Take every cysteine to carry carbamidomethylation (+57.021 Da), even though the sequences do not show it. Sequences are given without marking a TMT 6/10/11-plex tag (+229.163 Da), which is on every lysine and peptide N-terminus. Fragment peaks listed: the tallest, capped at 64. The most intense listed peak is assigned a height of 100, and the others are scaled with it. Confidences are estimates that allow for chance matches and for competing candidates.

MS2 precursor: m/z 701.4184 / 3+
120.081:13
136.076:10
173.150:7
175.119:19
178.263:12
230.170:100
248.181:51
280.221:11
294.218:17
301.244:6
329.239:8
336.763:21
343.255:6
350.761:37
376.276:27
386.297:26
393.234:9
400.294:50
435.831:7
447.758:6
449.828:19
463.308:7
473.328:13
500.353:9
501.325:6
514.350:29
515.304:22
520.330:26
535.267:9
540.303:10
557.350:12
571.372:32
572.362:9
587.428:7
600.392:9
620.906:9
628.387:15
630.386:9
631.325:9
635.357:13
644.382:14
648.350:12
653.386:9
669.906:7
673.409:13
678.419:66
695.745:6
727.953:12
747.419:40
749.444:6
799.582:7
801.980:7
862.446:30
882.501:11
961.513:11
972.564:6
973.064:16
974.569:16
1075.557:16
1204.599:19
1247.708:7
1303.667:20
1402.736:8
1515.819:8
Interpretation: KLVVENVDVLTQMR - firm, 99%
Elemental formula: C87[13C]8H166N22[15N]2O26S | Calculated mass: 2101.2335 Da | Intensity explained: 55% | Cleavages seen: 11 of 13 | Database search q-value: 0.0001 | Residues whose order the peaks leave open: T11-M13
What each peak is: intact tag at 230.17; b8^2+ at 678.42; b3^2+ at 400.29; y6 at 747.42; b2^2+ at 350.76; b6^2+ at 571.37; y7 at 862.45; b5^2+ at 514.35; y11 at 1303.67; y1 at 175.12; y10 at 1204.60; b4^2+ at 449.83; b1^2+ at 294.22; y9 at 1075.56; b9^2+ at 727.95; y5 at 648.35; y8 at 961.51; y4 at 535.27; b7^2+ at 620.91; y5-NH3 at 631.33; y12 at 1402.74; y13 at 1515.82; b3 at 799.58; b1 at 587.43; b8-NH3^2+ at 669.91; prec-NH3^3+ at 695.75

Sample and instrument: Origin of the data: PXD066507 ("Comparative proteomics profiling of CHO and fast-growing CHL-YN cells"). In terms of species, the sample is from Cricetulus griseus. Sample details: tmt channels: CHO-K1-IgG cells, CHL-YN-IgG cells, lung tissue (triplicates); fraction: 24. Enzyme: trypsin. Fragmentation: HCD; instrument: Orbitrap Fusion Lumos.